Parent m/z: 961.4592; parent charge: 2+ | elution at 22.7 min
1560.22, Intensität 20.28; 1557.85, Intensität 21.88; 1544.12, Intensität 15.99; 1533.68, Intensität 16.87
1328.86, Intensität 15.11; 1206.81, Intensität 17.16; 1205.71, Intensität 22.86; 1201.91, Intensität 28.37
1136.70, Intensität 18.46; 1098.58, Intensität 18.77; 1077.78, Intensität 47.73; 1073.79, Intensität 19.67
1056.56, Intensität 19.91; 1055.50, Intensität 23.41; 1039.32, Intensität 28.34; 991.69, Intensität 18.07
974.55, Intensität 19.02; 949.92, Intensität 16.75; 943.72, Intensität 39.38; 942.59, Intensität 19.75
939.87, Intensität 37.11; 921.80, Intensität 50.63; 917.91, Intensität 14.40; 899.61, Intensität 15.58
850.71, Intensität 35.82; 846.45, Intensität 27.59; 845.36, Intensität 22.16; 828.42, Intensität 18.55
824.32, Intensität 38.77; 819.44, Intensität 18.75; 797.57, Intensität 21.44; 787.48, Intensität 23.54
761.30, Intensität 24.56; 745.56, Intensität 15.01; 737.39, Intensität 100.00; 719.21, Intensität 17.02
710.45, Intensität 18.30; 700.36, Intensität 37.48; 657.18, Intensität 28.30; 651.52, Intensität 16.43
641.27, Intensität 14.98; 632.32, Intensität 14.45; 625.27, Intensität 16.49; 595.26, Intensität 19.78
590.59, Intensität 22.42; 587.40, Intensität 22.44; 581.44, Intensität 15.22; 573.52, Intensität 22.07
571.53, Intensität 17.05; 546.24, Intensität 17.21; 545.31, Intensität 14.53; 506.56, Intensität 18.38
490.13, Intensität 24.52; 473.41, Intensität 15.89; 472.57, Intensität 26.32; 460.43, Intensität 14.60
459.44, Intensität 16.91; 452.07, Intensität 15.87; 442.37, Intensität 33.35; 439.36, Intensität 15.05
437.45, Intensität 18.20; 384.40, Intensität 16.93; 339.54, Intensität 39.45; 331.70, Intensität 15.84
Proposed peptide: QM(ox)SPEQQQVLFENTAR (0.99)
Modifications: oxidation on M2
Chemical formula: C80H128N24O29S
Mass error: +2.0 ppm
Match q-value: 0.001
From protein: Catalase (katA3, A0ABN4EFQ7)
Location: 432-447
Order not shown by the fragments: Q1-M2, S3-Q6, Q8-V9, E12-R16
Annotation:
442.37: b4-H2O
590.59: y5
700.36: b6-NH3
737.39: y6
824.32: y14^2
828.42: b7-NH3
845.36: b7
850.71: y7
1055.50: b9-NH3
1056.56: b9-NH3+i
1077.78: y9
1205.71: y10
1206.81: y10+i
1557.85: b13-H2O

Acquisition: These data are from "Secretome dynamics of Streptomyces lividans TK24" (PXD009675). Species of origin: Streptomyces lividans TK24. Sample details: strain: TK24; material: culture supernatant (secretome); medium: minimal medium; time: late-log exponential phase; method: in-solution digestion. The proteins had been digested by trypsin. Fragmentation technique: CID. Expect fragment mass errors of up to 0.5 m/z.